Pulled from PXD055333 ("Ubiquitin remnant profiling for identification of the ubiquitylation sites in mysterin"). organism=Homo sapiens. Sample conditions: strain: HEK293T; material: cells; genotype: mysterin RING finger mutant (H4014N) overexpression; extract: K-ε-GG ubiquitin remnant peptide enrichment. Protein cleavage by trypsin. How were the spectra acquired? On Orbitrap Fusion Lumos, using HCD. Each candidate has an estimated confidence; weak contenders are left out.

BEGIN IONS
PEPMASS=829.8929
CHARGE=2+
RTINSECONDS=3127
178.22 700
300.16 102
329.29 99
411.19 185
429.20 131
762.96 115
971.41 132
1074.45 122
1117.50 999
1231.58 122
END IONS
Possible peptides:
  EGLELPEDEEEK[GG]K (prob. 85%)
Modified residues: a diglycine remnant of ubiquitin on K12
Chemical formula: C69H111N17O30
Precursor error: +1.8 ppm
Bonds covered: 3 of 12
Observed mass: 1657.771 Da
Fragment annotation:
b3 300.16
b4-H2O 411.19
b4 429.20
y8 1117.50